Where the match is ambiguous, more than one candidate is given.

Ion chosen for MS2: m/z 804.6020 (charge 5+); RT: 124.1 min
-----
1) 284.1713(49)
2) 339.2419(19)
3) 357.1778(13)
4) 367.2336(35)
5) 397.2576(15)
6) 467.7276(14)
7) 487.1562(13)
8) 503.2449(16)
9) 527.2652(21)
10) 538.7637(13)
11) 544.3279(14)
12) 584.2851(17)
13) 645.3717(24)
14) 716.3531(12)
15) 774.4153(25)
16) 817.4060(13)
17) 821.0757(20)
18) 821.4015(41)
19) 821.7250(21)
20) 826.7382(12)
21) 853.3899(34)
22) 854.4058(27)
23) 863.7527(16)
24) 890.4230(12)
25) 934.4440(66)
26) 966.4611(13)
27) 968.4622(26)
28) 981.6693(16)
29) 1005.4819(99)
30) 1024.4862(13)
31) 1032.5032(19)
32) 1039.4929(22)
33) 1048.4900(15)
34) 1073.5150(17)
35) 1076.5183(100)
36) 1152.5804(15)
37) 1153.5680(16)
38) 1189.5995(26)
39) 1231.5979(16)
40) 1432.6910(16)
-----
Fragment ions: 284.1713 -> y2 +HK | 397.2576 -> y3 +L | 544.3279 -> y4 +F | 645.3717 -> y5 +T | 774.4153 -> y6 +E | 934.4440 -> y7 +C(cam) | 467.7276 -> y7(2+) | 1005.4819 -> y8 +A | 503.2449 -> y8(2+) | 1076.5183 -> y9 +A | 538.7637 -> y9(2+) | 1189.5995 -> y10 +L | 1432.6910 -> y12 +DQ | 357.1778 -> int DIQ | 367.2336 -> int PAVV | 527.2652 -> int PAVVC(cam) | 584.2851 -> int PAVVC(cam)G
Peptide: AGIPAVVC(cam)GPGDIQQAHKPDEFVSLDQLAAC(cam)ETFLHK (fairly confident)
Calculated monoisotopic mass: 4017.9717 Da
Precursor mass error: +0.5 ppm
Protein: Acetylornithine deacetylase (argE1, Q1LLZ1)
Organism: Cupriavidus metallidurans
Neutral mass: 4017.974 Da
Order not fixed by the main ion series: A1-L25, D26-Q27, H36-K37

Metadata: The analysed material came from Cupriavidus metallidurans CH34. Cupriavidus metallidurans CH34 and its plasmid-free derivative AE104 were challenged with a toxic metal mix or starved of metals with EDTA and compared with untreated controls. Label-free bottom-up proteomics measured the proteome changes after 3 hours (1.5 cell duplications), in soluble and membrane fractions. Conditions of this sample: medium: Tris-buffered mineral salt medium with sodium gluconate. The enzyme used for digestion was trypsin. Fragment spectra were generated by HCD and measured on Orbitrap Exploris 480.